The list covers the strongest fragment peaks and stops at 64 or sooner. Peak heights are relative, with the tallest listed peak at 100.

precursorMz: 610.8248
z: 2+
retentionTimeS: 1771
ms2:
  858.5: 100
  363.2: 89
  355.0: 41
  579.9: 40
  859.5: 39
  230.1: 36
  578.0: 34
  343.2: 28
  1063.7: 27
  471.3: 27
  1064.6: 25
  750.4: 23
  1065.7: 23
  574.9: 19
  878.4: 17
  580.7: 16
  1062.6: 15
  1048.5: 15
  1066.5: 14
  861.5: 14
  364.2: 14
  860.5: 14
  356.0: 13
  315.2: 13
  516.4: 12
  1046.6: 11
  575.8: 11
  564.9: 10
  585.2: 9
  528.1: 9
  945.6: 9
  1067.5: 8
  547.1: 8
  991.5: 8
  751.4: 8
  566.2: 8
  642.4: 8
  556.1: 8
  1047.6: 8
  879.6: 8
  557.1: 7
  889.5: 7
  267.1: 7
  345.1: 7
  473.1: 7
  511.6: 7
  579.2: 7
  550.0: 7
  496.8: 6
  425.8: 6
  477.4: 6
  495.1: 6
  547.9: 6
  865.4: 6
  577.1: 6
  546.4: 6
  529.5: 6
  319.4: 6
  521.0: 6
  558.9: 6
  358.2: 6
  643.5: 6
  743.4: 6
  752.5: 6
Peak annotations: y3 +STR at 363.2, y8 at 750.4, y9 +Q at 878.4, b1 +[TMT6plex]-L at 343.2, b2 +Q at 471.3, b4 +GG at 585.2, b5 +G at 642.4, b6 +T at 743.4, b7 +D at 858.5, b8 +S at 945.6, b9 +T at 1046.6, y3-18 at 345.1, y9-17 at 861.5, a1 at 315.2, y3 M+1 at 364.2, y8 M+1 at 751.4, b7 M+1 at 859.5, y9 M+1 at 879.6, b9 M+1 at 1047.6
Match: [TMT6plex]-LQGGGTDSTR
Conf.: 99%
Modified residues: a TMT 6/10/11-plex tag on the N-terminus
Elemental formula: C46[13C]4H86N15[15N]O19
Calculated monoisotopic mass: 1219.6360 Da
Error: -0.8 ppm
Explained intensity: 44%
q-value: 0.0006
From protein: Signal recognition particle SRP54 subunit M-domain domain-containing protein (PCAL00307_LOCUS2129, A0A7S4E2X1)
Species: Pelagomonas calceolata

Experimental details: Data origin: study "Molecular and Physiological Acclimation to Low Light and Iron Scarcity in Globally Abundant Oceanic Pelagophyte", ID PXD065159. organism=Pelagomonas calceolata. Recorded for this sample: strain: CCMP1756; material: cells; medium: Aquil synthetic seawater; mixed conditions: iron replete, deplete and resupply at high and low light, day and night, plus pooled reference; fraction: 4. Protease for the digest: trypsin. Measured on LTQ Orbitrap Velos (CID). The fragment scans are low resolution (about ±0.5 m/z).